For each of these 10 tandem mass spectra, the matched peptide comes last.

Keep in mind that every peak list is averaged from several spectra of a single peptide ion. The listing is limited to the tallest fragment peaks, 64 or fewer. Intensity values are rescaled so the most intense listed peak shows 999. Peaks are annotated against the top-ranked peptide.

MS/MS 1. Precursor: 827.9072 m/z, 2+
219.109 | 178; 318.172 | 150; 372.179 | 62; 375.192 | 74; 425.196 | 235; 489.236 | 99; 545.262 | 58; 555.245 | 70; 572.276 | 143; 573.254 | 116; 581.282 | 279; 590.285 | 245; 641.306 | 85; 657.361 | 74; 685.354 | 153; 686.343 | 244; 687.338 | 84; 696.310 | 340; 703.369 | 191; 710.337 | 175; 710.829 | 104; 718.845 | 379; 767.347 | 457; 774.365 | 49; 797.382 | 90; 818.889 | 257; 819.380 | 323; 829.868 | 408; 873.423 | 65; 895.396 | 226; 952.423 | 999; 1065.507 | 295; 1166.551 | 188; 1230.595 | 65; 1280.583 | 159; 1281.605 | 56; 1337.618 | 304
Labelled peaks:
425.20 y3
581.28 y5
696.31 y6
767.35 y7
895.40 y8
952.42 y9
1065.51 y10
1166.55 y11
1280.58 y12
1337.62 y13
718.85 y14(2+)
219.11 b2
318.17 b3
375.19 b4
489.24 b5
590.29 b6
703.37 b7
1230.60 b13
710.34 y14-NH3(2+)
572.28 b6-H2O
573.25 b6-NH3
685.35 b7-H2O
686.34 b7-NH3
818.89 p-H2O(2+)
819.38 p-NH3(2+)
372.18 int(VGNT)
687.34 b7-NH3 13C
710.83 y14-NH3(2+) 13C
1281.61 y12 13C
ID: AFVGNTIGQAN[Deamidated]GVYDK
Match confidence: 0.99
Runners-up: none close
PTMs: deamidation on N11
Theoretical neutral mass: 1653.7999 Da
Matched intensity: 88%
Cleavages seen: 11 of 15
Stretches of unproven order: A1-F2, G12-V13, Y14-K16

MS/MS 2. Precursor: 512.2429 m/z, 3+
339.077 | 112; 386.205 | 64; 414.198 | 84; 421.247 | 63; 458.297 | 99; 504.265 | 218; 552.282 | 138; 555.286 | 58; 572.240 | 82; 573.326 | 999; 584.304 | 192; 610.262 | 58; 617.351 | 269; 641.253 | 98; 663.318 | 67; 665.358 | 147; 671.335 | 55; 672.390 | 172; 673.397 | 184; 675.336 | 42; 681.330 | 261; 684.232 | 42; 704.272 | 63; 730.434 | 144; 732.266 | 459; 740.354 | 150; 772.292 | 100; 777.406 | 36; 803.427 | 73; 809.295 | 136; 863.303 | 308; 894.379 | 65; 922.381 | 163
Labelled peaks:
458.30 y4
573.33 y5
672.39 y6
803.43 y7
572.24 b5
732.27 b6
863.30 b7
704.27 a6
ID: AEHYAC[Carbamidomethyl]MVDLLGR
Match confidence: 0.90
Runners-up: none close
PTMs: carbamidomethylation on C6
Theoretical neutral mass: 1533.7068 Da
Matched intensity: 43%
Cleavages seen: 5 of 12
Stretches of unproven order: A1-A5, L10-R13

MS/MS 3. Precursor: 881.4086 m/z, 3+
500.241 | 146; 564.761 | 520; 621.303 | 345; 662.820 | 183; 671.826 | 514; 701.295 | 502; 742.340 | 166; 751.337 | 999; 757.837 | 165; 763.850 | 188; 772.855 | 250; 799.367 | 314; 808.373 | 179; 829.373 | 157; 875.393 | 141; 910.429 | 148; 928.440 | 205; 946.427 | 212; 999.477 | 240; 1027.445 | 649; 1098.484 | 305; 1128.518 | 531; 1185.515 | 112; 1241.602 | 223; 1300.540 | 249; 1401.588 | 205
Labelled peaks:
751.34 y7
1027.45 y9
1098.48 y10
1185.52 y11
1300.54 y12
1401.59 y13
701.30 y13(2+)
757.84 y14(2+)
742.34 b6
829.37 b7
928.44 b8
999.48 b9
500.24 b9(2+)
1128.52 b10
564.76 b10(2+)
1241.60 b11
621.30 b11(2+)
671.83 b12(2+)
772.86 b14(2+)
808.37 b15(2+)
946.43 b17(2+)
910.43 b8-H2O
662.82 b12-H2O(2+)
763.85 b14-H2O(2+)
799.37 b15-H2O(2+)
875.39 p-H2O(3+)
ID: AYHEQLSVAEITN[Deamidated]SAFEPSSMMAK
Match confidence: 0.90
Runners-up: none close
PTMs: deamidation on N13
Theoretical neutral mass: 2641.2040 Da
Matched intensity: 100%
Cleavages seen: 11 of 23
Stretches of unproven order: A1-L6, F16-E17, P18-K24

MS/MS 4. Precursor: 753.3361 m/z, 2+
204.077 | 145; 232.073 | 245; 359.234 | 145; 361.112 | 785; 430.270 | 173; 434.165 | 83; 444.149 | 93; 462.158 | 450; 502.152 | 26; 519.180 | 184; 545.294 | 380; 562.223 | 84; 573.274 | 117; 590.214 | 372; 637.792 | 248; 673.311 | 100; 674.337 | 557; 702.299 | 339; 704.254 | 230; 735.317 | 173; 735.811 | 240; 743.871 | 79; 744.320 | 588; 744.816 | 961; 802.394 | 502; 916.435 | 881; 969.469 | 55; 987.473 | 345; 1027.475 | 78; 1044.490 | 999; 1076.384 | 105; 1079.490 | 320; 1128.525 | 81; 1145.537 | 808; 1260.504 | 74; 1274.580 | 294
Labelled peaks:
359.23 y3
430.27 y4
545.29 y5
674.34 y6
802.39 y7
916.44 y8
987.47 y9
1044.49 y10
1145.54 y11
573.27 y11(2+)
1274.58 y12
637.79 y12(2+)
673.31 y13(2+)
232.07 b2
361.11 b3
462.16 b4
519.18 b5
590.21 b6
704.25 b7
1076.38 b10
1260.50 b12
969.47 y9-H2O
1027.48 y10-NH3
444.15 b4-H2O
204.08 a2
434.17 a4
562.22 a6
744.32 p-H2O(2+)
744.82 p-NH3(2+)
ID: C[Carbamidomethyl]AETGANQEDALAR
Match confidence: 0.99
Runners-up: none close
PTMs: carbamidomethylation on C1
Theoretical neutral mass: 1504.6576 Da
Matched intensity: 89%
Cleavages seen: 12 of 13
Stretches of unproven order: A13-R14

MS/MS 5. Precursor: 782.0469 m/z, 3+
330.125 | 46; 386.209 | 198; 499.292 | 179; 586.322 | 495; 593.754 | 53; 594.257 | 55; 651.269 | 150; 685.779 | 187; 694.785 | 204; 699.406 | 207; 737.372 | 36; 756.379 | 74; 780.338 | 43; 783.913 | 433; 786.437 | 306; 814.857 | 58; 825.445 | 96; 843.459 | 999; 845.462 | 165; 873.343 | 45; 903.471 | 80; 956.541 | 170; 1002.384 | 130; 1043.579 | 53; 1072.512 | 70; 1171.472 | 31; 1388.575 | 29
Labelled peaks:
386.21 y4
499.29 y5
586.32 y6
699.41 y7
786.44 y8
843.46 y9
956.54 y10
1043.58 y11
1072.51 y22(2+)
330.13 b3
873.34 b9
1002.38 b10
593.75 b12(2+)
651.27 b13(2+)
1388.58 b14
694.79 b14(2+)
825.45 y9-H2O
685.78 b14-H2O(2+)
594.26 b12(2+) 13C
ID: AEEGN[Deamidated]GKGEELADSIGSLSIGPGR
Match confidence: 0.99
Runners-up: none close
PTMs: deamidation on N5
Theoretical neutral mass: 2343.1190 Da
Matched intensity: 80%
Cleavages seen: 13 of 23
Stretches of unproven order: A1-E2, G4-E9, L11-A12, G21-R24

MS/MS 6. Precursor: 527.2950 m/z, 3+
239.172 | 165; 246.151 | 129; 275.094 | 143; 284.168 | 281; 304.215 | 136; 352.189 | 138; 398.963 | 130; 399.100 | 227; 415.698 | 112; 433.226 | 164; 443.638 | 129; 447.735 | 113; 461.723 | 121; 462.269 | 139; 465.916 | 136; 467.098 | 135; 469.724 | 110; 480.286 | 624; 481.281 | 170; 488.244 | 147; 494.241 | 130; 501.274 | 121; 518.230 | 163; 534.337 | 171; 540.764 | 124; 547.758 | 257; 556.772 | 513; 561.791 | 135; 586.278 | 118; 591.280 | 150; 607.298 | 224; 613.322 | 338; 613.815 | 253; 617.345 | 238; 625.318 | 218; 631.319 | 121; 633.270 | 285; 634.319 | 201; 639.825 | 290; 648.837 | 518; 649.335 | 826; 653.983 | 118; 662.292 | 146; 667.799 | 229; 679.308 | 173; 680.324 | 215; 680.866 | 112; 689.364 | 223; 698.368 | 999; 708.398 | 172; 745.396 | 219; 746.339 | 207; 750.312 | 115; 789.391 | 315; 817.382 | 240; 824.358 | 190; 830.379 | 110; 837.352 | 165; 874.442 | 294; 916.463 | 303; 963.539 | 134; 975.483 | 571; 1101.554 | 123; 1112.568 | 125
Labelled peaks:
284.17 y2
480.29 y4
617.35 y5
745.40 y7
874.44 y8
975.48 y9
488.24 y9(2+)
1112.57 y10
556.77 y10(2+)
613.32 y11(2+)
698.37 y13(2+)
465.92 y13(3+)
963.54 b10
648.84 b13(2+)
462.27 y4-H2O
547.76 y10-H2O(2+)
639.83 y12-H2O(2+)
689.36 y13-H2O(2+)
352.19 int(IHT)
481.28 y4 13C
613.82 y11(2+) 13C
ID: ALVAIHTEGAHPVHK
Match confidence: 0.99
Runners-up: none close
PTMs: none
Theoretical neutral mass: 1578.8631 Da
Matched intensity: 46%
Cleavages seen: 9 of 14
Stretches of unproven order: A1-L2, V3-A4, G9-A10, P12-V13, H14-K15

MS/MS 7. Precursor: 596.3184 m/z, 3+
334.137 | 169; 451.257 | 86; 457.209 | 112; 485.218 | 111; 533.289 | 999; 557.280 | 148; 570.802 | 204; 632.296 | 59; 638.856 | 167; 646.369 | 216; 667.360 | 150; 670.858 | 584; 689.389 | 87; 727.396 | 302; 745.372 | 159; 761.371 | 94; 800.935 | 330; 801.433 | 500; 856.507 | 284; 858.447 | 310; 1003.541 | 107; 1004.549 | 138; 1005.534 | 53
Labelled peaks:
533.29 y5
646.37 y6
856.51 y8
1003.54 y9
570.80 y10(2+)
670.86 y12(2+)
727.40 y13(2+)
800.94 y14(2+)
858.45 y15(2+)
334.14 b3
638.86 y12-CH4SO(2+)
457.21 b8-H2O(2+)
451.26 int(ISLH)
485.22 int(SLHM[Oxidation])
801.43 y14(2+) 13C
ID: ADFISLHM[Oxidation]PLIPTTSK
Match confidence: 0.99
Runners-up: none close
PTMs: oxidation on M8
Theoretical neutral mass: 1785.9335 Da
Matched intensity: 83%
Cleavages seen: 9 of 15
Stretches of unproven order: S5-L6, P9-L10, P12-K16

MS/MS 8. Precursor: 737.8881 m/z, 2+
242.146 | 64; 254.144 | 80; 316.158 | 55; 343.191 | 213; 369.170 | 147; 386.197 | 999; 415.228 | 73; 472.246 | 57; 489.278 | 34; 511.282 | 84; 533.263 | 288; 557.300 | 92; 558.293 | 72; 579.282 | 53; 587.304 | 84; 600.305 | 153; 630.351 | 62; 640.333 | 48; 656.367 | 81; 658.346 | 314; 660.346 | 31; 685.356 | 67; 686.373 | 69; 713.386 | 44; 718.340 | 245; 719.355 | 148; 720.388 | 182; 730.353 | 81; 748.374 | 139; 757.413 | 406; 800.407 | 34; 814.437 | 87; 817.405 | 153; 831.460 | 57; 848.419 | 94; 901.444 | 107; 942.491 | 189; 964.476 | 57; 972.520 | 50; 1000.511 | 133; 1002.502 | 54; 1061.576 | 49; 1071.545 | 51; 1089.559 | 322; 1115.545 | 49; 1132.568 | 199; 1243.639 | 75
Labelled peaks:
386.20 y4
533.26 y5
718.34 y7
817.41 y8
964.48 y9
1132.57 y11
242.15 b3
343.19 b4
511.28 b6
658.35 b7
757.41 b8
814.44 b9
942.49 b10
1089.56 b11
1243.64 b13
369.17 y4-NH3
1115.55 y11-NH3
640.33 b7-H2O
1071.55 b11-H2O
630.35 a7
1061.58 a11
254.14 int(PGV)
316.16 int(PAF)
415.23 int(PAFV)
472.25 int(PAFVG)
600.31 int(PAFVGQ)
719.36 y7 13C
ID: AAVTPAFVGQFPGVN
Match confidence: 0.99
Runners-up: none close
PTMs: none
Theoretical neutral mass: 1473.7616 Da
Matched intensity: 75%
Cleavages seen: 9 of 14
Stretches of unproven order: A1-V3, P5-A6, P12-G13, V14-N15

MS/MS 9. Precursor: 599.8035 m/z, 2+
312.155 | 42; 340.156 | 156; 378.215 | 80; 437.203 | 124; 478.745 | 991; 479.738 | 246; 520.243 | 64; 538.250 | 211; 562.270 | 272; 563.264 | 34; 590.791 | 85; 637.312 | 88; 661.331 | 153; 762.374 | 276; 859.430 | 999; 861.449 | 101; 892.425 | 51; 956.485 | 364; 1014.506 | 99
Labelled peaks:
562.27 y4
661.33 y5
762.37 y6
859.43 y7
956.49 y8
478.75 y8(2+)
340.16 b5
437.20 b6
538.25 b7
637.31 b8
520.24 b7-H2O
892.43 b10-H2O
312.16 a5
590.79 p-H2O(2+)
563.26 y4 13C
ID: AGGGPPTVC[Carbamidomethyl]LNR
Match confidence: 0.90
Runners-up: none close
PTMs: carbamidomethylation on C9
Theoretical neutral mass: 1197.5924 Da
Matched intensity: 88%
Cleavages seen: 5 of 11
Stretches of unproven order: A1-G4, C9-R12

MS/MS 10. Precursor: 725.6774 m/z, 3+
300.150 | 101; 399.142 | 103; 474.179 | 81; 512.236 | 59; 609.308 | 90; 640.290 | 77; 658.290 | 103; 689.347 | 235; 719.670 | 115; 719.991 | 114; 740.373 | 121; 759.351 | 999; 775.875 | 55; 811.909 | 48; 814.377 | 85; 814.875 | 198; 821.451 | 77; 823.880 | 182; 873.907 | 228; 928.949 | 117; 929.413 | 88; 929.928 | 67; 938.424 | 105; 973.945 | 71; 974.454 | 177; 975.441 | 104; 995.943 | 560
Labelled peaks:
609.31 y4
821.45 y6
759.35 y12(2+)
873.91 y14(2+)
938.42 y15(2+)
995.94 y16(2+)
300.15 b3
658.29 b6
814.38 y13-H2O(2+)
814.88 y13-NH3(2+)
929.41 y15-H2O(2+)
929.93 y15-NH3(2+)
512.24 b5-H2O
640.29 b6-H2O
719.67 p-H2O(3+)
719.99 p-NH3(3+)
474.18 int(DETQ)
ID: ALDETQPEDSMHLVTWFR
Match confidence: 0.90
Runners-up: none close
PTMs: none
Theoretical neutral mass: 2174.0103 Da
Matched intensity: 72%
Cleavages seen: 6 of 17
Stretches of unproven order: A1-L2, T5-Q6, P7-H12, L13-V14, T15-R18

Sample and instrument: organism=Zea mays. The experiment used CID for fragmentation.